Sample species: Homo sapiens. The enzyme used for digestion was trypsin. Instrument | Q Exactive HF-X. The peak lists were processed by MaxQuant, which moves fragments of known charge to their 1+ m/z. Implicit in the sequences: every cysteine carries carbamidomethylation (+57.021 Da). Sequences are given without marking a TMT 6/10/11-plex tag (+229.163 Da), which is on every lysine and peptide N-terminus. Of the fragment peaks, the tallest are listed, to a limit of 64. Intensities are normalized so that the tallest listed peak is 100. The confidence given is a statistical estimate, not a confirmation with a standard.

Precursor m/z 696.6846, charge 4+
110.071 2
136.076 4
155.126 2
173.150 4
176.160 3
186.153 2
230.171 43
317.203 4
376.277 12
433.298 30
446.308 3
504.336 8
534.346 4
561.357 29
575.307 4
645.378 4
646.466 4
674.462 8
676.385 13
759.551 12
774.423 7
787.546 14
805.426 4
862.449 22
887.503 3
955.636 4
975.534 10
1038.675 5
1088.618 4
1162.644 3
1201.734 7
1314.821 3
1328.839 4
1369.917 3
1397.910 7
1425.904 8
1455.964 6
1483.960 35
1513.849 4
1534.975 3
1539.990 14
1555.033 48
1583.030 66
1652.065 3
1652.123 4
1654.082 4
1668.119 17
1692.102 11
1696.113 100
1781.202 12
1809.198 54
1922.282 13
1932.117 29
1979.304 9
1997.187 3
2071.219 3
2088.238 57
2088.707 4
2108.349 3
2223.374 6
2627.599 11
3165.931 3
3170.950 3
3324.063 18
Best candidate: SKLPAGKNVLLLGEDGAGK (confidence 0.99)
Modified residues: only the fixed ones
Formula: C114[13C]16H223N27[15N]4O34
Intensity explained: 70%
Bonds covered: 16 of 18
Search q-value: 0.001
Protein: Cytoplasmic dynein 1 light intermediate chain 1 (DYNC1LI1, Q9Y6G9)
Organism: Homo sapiens
Observed mass: 2782.709 Da
Assigned peaks:
- y1, 376.277
- y2, 433.298
- y3, 504.336
- y4, 561.357
- y5, 676.385
- y6, 805.426
- y7, 862.449
- y8, 975.534
- y9, 1088.618
- y16, 1997.187
- b1, 317.203
- b2, 674.462
- b3, 787.546
- b5, 955.636
- b7, 1369.917
- b8, 1483.960
- b9, 1583.030
- b10, 1696.113
- b11, 1809.198
- b12, 1922.282
- b13, 1979.304
- b14, 2108.349
- b15, 2223.374
- a2, 646.466
- a3, 759.551
- a8, 1455.964
- a9, 1555.033
- a10, 1668.119
- a11, 1781.202
- cleaved tag, 230.171